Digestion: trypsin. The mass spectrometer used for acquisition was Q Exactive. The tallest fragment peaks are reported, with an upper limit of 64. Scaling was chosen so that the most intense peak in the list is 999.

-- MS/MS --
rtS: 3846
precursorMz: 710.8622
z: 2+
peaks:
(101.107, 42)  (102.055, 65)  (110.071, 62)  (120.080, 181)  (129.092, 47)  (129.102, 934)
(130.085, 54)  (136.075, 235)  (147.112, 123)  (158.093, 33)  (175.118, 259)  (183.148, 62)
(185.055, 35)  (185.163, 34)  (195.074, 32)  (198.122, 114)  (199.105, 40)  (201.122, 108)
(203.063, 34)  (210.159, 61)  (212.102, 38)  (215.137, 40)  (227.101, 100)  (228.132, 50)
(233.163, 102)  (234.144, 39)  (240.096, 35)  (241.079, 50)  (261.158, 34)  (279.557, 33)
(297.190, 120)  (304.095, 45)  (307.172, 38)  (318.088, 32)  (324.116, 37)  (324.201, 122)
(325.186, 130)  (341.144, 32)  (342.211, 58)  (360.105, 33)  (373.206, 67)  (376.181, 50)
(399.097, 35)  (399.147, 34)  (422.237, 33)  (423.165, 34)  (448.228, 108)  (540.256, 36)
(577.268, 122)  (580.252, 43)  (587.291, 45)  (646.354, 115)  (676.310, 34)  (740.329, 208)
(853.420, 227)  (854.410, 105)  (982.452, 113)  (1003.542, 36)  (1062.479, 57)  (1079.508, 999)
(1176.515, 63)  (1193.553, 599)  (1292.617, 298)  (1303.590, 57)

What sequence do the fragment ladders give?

With a charge of 2+, the precursor at m/z 710.8622 amounts to 1419.710 Da as a neutral molecule.

y ladder, starting at 19.018 for water plus a proton, read from the C-terminus:
y1 175.118: +156.100 = R
y3 448.228: +273.110 = a gap consistent with C(+57.02) + L/I, or S + W
y4 577.268: +129.040 = E
y5 740.329: +163.061 = Y
y6 853.420: +113.091 = L/I
y7 982.452: +129.032 = E
y8 1079.508: +97.056 = P
y9 1193.553: +114.045 = N
y10 1292.617: +99.064 = V
Remaining mass between the last y ion and MH+: 128.10 = K

Partial sequence: KVNPELYE<gap 273.110>R. Read L as L or I.

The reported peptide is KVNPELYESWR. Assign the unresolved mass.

- SW: calculated 273.111, observed 273.110
The whole peptide comes to 1419.715 Da, against 1419.710 measured.

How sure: 99%
Matched peaks: 101.107 [a1+], 102.055 [Imm-E], 136.075 [Imm-Y], 158.093 [y1-NH3+], 175.118 [y1+], 199.105 [int(PE-CO)], 210.159 [b2-H2O+], 212.102 [int(NP)], 227.101 [int(PE)], 324.201 [b3-H2O+], 325.186 [b3-NH3+], 341.144 [int(NPE)], 342.211 [b3+], 422.237 [b4-NH3+], 448.228 [y3+], 540.256 [y8++], 577.268 [y4+], 740.329 [y5+], 853.420 [y6+], 982.452 [y7+], 1062.479 [y8-NH3+], 1079.508 [y8+], 1176.515 [y9-NH3+], 1193.553 [y9+], 1292.617 [y10+]